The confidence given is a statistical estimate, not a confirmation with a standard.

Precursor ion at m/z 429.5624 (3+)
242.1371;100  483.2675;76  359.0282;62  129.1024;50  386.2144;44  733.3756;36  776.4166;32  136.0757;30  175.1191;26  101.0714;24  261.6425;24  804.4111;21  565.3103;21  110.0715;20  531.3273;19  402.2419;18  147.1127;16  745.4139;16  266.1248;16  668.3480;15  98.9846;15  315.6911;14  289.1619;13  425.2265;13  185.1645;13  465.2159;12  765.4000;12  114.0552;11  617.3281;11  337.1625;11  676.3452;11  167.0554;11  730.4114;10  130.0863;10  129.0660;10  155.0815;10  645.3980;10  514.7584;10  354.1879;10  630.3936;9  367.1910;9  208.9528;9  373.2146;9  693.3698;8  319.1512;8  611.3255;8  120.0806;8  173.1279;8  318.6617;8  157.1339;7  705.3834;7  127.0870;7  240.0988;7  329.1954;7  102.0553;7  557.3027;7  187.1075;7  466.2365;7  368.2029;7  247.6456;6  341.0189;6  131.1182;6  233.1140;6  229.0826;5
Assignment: GGPRGPPGGAPGGPR
Est. probability: 0.99
Alternative assignments: none
Mods: none | Precursor mass error: +1.1 ppm | Matched intensity: 42% | Bonds covered: 10 of 14 | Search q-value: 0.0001 | Taxon: Drosophila melanogaster | Measured neutral mass: 1285.665 Da | Stretches of unproven order: G1-R4, G13-P14
Identified fragments: y1 175.12, y5^2 242.14, b6^2 261.64, y3 329.20, b9^2 367.19, b4 368.20, y4 386.21, b5 425.23, y5-NH3 466.24, y5 483.27, y7 611.33, y8 668.35, a9 705.38, b9 733.38, y9 765.40, a10 776.42, b10 804.41

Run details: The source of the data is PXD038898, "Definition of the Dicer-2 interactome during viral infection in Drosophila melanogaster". Sample species: Drosophila melanogaster. Recorded for this sample: material: whole adult flies; extract: anti-GFP immunoprecipitate. Proteins were digested with trypsin. MS/MS acquired on Q Exactive.